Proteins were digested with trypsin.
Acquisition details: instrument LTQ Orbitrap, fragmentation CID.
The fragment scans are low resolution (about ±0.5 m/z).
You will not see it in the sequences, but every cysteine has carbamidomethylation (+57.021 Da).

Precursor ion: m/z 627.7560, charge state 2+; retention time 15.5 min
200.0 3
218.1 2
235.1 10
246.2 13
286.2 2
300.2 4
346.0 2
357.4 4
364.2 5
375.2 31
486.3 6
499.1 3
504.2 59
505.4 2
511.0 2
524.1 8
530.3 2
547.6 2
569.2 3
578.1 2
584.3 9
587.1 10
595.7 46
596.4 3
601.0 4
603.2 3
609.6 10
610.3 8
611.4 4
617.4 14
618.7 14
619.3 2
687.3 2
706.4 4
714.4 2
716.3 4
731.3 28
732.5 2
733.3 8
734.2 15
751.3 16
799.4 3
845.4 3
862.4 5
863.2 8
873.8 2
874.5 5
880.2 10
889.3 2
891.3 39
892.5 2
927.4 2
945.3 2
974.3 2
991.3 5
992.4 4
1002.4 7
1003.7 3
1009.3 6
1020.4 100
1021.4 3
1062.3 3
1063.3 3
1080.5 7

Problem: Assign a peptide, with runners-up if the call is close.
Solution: SM[Oxidation]ECNLEEAR - secure

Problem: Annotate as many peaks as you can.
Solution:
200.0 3 n/a
218.1 2 n/a
235.1 10 b2
246.2 13 y2
286.2 2 n/a
300.2 4 n/a
346.0 2 b3-H2O
357.4 4 n/a
364.2 5 b3
375.2 31 y3
486.3 6 y4-H2O
499.1 3 n/a
504.2 59 y4
505.4 2 y4 iso1
511.0 2 n/a
524.1 8 b4
530.3 2 n/a
547.6 2 n/a
569.2 3 n/a
578.1 2 n/a
584.3 9 y9^2+
587.1 10 n/a
595.7 46 n/a
596.4 3 n/a
601.0 4 n/a
603.2 3 n/a
609.6 10 n/a
610.3 8 a5
611.4 4 n/a
617.4 14 y5
618.7 14 parent-H2O^2+
619.3 2 n/a
687.3 2 n/a
706.4 4 n/a
714.4 2 n/a
716.3 4 n/a
731.3 28 y6
732.5 2 y6 iso1
733.3 8 b6-H2O
734.2 15 b6-NH3
751.3 16 b6
799.4 3 n/a
845.4 3 n/a
862.4 5 b7-H2O
863.2 8 b7-NH3
873.8 2 n/a
874.5 5 y7-NH3
880.2 10 b7
889.3 2 n/a
891.3 39 y7
892.5 2 y7 iso1
927.4 2 n/a
945.3 2 n/a
974.3 2 n/a
991.3 5 b8-H2O
992.4 4 n/a
1002.4 7 y8-H2O
1003.7 3 n/a
1009.3 6 b8
1020.4 100 y8
1021.4 3 y8 iso1
1062.3 3 b9-H2O
1063.3 3 b9-NH3
1080.5 7 b9

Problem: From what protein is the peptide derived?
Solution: Homer protein homolog 3 (Homer3, Q99JP6), residues 308 to 317.

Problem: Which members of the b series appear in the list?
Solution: b2, b3, b4, b6, b7, b8 and b9.

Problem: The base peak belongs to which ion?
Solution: The peak at m/z 1020.4 belongs to y8, i.e. the last 8 residues (ECNLEEAR), charge 1+.